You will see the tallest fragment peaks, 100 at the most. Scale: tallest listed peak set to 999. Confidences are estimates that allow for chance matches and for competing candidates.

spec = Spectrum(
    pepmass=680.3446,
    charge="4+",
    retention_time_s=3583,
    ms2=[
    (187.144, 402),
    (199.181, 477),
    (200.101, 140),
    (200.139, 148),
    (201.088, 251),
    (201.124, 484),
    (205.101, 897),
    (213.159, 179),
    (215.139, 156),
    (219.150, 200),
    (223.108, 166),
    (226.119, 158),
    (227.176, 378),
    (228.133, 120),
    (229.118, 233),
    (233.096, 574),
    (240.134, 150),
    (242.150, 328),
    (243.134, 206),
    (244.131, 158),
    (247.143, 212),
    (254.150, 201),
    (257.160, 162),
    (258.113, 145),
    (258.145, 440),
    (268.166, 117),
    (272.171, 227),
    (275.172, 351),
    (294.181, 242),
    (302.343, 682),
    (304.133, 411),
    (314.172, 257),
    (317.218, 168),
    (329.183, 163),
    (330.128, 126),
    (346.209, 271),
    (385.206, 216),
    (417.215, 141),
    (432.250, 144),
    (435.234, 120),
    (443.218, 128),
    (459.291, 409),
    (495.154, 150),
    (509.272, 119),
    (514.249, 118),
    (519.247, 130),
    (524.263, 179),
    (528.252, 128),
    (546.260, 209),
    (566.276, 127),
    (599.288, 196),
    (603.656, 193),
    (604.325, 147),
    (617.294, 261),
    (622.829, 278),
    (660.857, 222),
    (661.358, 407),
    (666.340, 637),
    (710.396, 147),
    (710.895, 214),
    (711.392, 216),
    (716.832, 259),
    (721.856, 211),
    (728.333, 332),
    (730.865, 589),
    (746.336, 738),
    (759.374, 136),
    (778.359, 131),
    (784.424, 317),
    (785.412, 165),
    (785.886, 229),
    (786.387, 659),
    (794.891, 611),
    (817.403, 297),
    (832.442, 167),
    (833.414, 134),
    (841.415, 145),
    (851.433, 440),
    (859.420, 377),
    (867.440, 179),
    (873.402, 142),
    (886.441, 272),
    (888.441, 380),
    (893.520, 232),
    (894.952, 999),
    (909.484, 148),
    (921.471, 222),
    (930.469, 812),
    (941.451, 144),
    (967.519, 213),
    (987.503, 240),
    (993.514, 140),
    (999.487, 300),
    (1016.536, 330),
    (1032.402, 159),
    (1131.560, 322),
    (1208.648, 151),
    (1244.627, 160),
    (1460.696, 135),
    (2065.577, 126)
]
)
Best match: TMALEAEIASLQESLDKANEDLAQK
Reliability: secure, 99%
Could also be: none close
PTMs: none
Formula: C114H192N30O44S
Calculated monoisotopic mass: 2717.3429 Da
Error: +2.3 ppm
Precursor neutral mass: 2717.349 Da
Order not shown by the fragments: T1-M2, N19-D21, Q24-K25
Ions assigned: {"200.10": "internal AQ", "200.14": "internal KA", "201.09": "internal EA", "201.12": "internal SL", "205.10": "a2", "215.14": "internal LE-CO", "229.12": "internal LD", "233.10": "b2", "242.15": "internal LQ", "243.13": "internal LE", "257.16": "y2-H2O", "258.15": "y2-NH3", "275.17": "y2", "304.13": "b3", "314.17": "internal ALE", "329.18": "y3-NH3", "330.13": "internal EAE", "346.21": "y3", "385.21": "internal ALEA", "417.22": "b4", "459.29": "y4", "528.25": "b5-H2O", "546.26": "b5", "566.28": "y10^2", "599.29": "b6-H2O", "617.29": "b6", "622.83": "y11^2", "666.34": "y12^2", "721.86": "y13-H2O^2", "728.33": "b7-H2O", "730.87": "y13^2", "746.34": "b7", "785.89": "y14-H2O^2", "786.39": "y14-NH3^2", "794.89": "y14^2", "817.40": "y7", "841.42": "b8-H2O", "851.43": "y15^2", "859.42": "b8", "886.44": "y16-NH3^2", "888.44": "y8", "894.95": "y16^2", "921.47": "y17-H2O^2", "930.47": "b9", "999.49": "b10-H2O", "1016.54": "y9", "1131.56": "y10", "1244.63": "y11", "1460.70": "y13"}

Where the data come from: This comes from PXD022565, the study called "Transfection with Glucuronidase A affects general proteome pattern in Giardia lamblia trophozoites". Species: Giardia duodenalis assemblage B. The enzyme used for digestion was trypsin. The peptide ions were fragmented by HCD; the mass spectrometer was Q Exactive HF.